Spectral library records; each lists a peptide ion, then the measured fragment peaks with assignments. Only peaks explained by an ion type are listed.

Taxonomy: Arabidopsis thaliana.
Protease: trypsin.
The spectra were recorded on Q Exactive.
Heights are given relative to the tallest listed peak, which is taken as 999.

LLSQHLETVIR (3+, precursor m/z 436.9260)
158.093 60 y1-NH3
175.118 246 y1
185.165 82 VI-CO internal
199.180 635 a2
201.124 65 LS internal
213.158 45 VI internal
216.097 94 SQ internal
223.155 109 HL-CO internal
227.175 108 b2
251.149 104 HL internal
271.176 42 y2-NH3
288.202 62 y2
335.146 124 SQH-H2O internal
353.155 220 SQH internal
387.269 57 y3
434.255 999 y7++
466.239 126 LSQH internal
488.317 269 y4
489.773 192 y8-NH3++
532.790 125 y9-H2O++
541.800 685 y9++
589.335 111 y10-H2O++
598.341 449 y10++
617.360 818 y5
730.443 946 y6
867.506 668 y7
Confidence in the match: very strong, 99%

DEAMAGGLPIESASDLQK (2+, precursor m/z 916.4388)
147.113 16 y1
201.087 15 EA internal
203.085 16 AM internal
217.082 37 a2
228.134 14 GGL internal
242.151 17 LQ internal
245.076 174 b2
257.160 16 y2-H2O
274.122 17 AMA internal
275.170 21 y2
298.105 18 b3-H2O
316.113 304 b3
332.127 15 EAM internal
340.188 23 PIE internal
388.256 32 y3
419.161 14 a4
427.220 15 PIES internal
447.151 52 b4
503.283 29 y4
518.194 27 b5
544.285 34 y10++
590.316 35 y5
632.234 92 b7
661.356 37 y6
727.307 18 b8-H2O
745.317 54 b8
748.382 81 y7
859.416 14 y8-H2O
877.426 93 y8
1069.555 42 y10-H2O
1087.558 999 y10
1200.647 56 y11
1257.657 140 y12
1314.687 327 y13
1385.723 190 y14
Confidence in the match: very strong, 99%

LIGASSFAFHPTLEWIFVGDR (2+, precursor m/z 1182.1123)
175.119 73 y1
199.180 24 a2
227.175 21 b2
235.120 12 HP internal
242.150 12 IGA internal
284.197 25 b3
329.181 15 IGAS internal
347.168 46 y3
355.233 11 b4
446.236 22 y4
593.301 71 y5
648.373 14 a7
666.854 19 y11++
676.363 19 b7
706.384 30 y6
726.375 39 y12-H2O++
729.397 17 b8-H2O
735.380 52 y12++
747.403 31 b8
844.433 27 y14++
874.458 18 y7-H2O
876.454 34 b9-H2O
892.466 83 y7
894.470 28 b9
1003.531 95 a10
1005.002 73 y17++
1013.526 17 b10-H2O
1021.505 43 y8
1031.526 260 b10
1069.029 135 y19++
1134.589 25 y9
1173.111 68 parent-H2O++
1235.642 49 y10
1314.673 33 y11-H2O
1332.692 999 y11
1342.711 18 b13
1469.751 361 y12
1616.814 197 y13
1657.830 27 b15
1687.849 146 y14
1770.921 48 b16
1834.920 57 y15
1921.964 34 y16
2008.985 46 y17
2017.067 33 b18
2189.084 42 b20
Confidence in the match: very strong, 99%

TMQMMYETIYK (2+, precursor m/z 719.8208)
147.112 208 y1
205.100 912 a2
233.095 483 b2
310.175 451 y2
361.152 523 b3
376.150 244 YET-H2O internal
391.145 87 MQM internal
394.160 145 YET internal
423.259 178 y3
524.306 376 y4
594.774 560 y9-H2O++
653.349 352 y5
816.411 734 y6
947.449 862 y7
1078.491 999 y8
1189.533 338 y9-NH3
1206.539 574 y9
Confidence in the match: very strong, 99%

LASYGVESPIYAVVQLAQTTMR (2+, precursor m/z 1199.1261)
175.118 67 y1
185.126 76 b2
228.132 27 VQ internal
254.148 26 b3-H2O
272.160 39 b3
308.122 43 SYG internal
508.254 55 y4
563.315 38 a6
573.299 57 b6-H2O
591.310 28 b6
636.311 72 y5
702.341 39 b7-H2O
707.349 160 y6
789.373 47 b8-H2O
807.389 56 b8
820.429 102 y7
948.489 169 y8
1047.554 241 y9
1146.619 164 y10
1217.662 251 y11
1251.615 30 b12
1380.720 286 y12
1590.857 999 y14
1677.882 569 y15
1806.930 531 y16
1905.991 65 y17
Confidence in the match: very strong, 99%

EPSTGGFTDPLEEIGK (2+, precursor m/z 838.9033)
147.113 136 y1
186.123 74 y2-H2O
204.135 371 y2
209.092 157 b2-H2O
216.098 94 TGG internal
317.219 154 y3
397.171 81 b4-H2O
446.260 186 y4
454.193 109 b5-H2O
469.232 148 PLEE internal
511.214 347 b6-H2O
658.288 108 b7-H2O
785.439 999 y7
900.464 312 y8
1001.513 519 y9
1148.573 259 y10
1205.609 361 y11
1262.626 605 y12
1363.669 116 y13
1450.703 167 y14
Confidence in the match: very strong, 99%